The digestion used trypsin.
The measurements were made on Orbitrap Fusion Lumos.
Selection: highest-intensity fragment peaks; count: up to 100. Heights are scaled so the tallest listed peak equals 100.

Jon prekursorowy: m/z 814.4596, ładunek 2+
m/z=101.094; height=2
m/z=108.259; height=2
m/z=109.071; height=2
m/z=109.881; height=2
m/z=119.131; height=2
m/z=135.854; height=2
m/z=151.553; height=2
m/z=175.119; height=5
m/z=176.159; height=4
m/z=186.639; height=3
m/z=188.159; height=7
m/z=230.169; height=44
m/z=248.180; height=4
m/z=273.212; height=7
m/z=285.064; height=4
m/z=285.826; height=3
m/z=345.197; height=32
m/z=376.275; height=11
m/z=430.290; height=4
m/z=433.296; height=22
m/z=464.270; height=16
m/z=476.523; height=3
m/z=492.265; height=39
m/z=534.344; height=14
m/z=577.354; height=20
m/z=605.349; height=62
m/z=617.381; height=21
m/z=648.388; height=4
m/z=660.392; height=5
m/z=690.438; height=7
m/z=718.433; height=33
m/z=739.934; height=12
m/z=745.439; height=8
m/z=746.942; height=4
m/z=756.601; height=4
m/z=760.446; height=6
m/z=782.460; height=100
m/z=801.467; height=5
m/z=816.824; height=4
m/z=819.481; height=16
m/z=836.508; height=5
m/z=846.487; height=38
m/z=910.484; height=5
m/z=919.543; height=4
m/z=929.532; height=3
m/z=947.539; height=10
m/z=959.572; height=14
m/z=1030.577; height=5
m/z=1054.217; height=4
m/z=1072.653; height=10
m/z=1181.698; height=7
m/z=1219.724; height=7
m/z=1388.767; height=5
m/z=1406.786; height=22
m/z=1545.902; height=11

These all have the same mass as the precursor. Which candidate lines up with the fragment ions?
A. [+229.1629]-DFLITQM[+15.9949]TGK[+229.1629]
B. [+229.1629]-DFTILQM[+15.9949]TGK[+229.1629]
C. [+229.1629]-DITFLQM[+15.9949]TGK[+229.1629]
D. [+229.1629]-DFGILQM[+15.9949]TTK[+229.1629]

A
b and y ions with a match: 10 for A, 7 for B, 6 for C and 3 for D.

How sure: 99%
Assignments: 376.275 -> y1, 433.296 -> y2, 534.344 -> y3, 910.484 -> y6, 345.197 -> b1, 492.265 -> b2, 605.349 -> b3, 718.433 -> b4, 819.481 -> b5, 947.539 -> b6, 617.381 -> y4-64, 745.439 -> y5-64, 846.487 -> y6-64, 959.572 -> y7-64, 1072.653 -> y8-64, 1219.724 -> y9-64, 801.467 -> b5-18, 929.532 -> b6-18, 1030.577 -> b7-64, 464.270 -> a2, 577.354 -> a3, 690.438 -> a4, 919.543 -> a6, 782.460 -> precursor-64^2, 230.169 -> tag ion